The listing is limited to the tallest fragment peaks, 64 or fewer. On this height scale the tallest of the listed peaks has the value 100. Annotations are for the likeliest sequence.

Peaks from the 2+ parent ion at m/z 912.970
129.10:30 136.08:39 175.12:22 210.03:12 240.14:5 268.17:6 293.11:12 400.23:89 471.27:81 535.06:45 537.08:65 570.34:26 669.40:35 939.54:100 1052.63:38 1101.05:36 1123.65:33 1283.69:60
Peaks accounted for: y(1) 175.12; y(4) 400.23; y(5) 471.27; y(6) 570.34; y(7) 669.40; y(10) 939.54; y(11) 1052.63; y(12) 1123.65; y(13) 1283.69; int(VAP) 268.17
Best candidate: AENGGLC(+57.02)ALGNVVVAPGAR - 99%
Chemical formula: C76H129N25O25S | Intensity explained: 67% | Bond coverage: 9 of 18 | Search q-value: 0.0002 | From protein: Acetyltransferase, GNAT family (PP_0830, Q88PM0) | Order taken from the database: A1-L6, G10-V12, P16-A18

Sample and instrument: The sample analysed here came from Pseudomonas putida KT2440. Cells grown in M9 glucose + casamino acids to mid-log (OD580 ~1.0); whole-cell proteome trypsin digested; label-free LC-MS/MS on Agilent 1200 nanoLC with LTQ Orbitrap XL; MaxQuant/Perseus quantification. Experimental condition: strain: PaW85 (KT2440 isogenic); material: whole cells; genotype: wild type; medium: M9 glucose + casamino acids; time: mid-log phase. The digesting enzyme was trypsin. Mass spectrometer used: LTQ Orbitrap XL.